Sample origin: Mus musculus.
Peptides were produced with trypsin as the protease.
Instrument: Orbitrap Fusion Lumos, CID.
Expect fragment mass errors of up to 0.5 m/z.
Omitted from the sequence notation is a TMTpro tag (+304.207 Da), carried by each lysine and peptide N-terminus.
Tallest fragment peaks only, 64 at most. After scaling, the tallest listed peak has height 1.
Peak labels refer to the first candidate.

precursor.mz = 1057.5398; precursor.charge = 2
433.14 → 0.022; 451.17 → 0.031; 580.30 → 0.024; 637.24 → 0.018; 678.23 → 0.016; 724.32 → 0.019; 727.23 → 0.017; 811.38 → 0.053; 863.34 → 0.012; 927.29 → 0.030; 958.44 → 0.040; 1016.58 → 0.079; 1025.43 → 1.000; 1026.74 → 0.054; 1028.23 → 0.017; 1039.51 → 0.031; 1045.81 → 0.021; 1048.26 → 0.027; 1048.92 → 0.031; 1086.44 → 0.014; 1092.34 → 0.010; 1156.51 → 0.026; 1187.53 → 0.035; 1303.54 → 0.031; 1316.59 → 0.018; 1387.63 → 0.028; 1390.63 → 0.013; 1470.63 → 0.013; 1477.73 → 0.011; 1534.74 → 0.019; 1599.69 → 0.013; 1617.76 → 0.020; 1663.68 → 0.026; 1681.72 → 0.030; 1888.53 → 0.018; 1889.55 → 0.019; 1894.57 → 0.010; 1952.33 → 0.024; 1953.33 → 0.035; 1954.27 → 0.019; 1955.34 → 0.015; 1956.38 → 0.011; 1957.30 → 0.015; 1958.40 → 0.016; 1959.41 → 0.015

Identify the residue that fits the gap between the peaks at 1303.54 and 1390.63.
That is a gap of 87.09, so it matches serine (S) (residue mass 87.03).

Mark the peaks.
811.38 [y5+], 958.44 [y6+], 1187.53 [y8+], 451.17 [y1+], 1303.54 [b8+], 1681.72 [y12+], 927.29 [b5+], 1387.63 [y10+], 1156.51 [b7+], 724.32 [y4+], 1390.63 [b9+]

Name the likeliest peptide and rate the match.
QFM[+15.9949]AETQFSSGEK (confidence 99%)

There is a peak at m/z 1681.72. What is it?
Assignment for m/z 1681.72: y12+, i.e. the last 12 residues (FMAETQFSSGEK), charge 1+.

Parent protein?
Caprin-1 (Caprin1, Q60865), residues 296 to 308.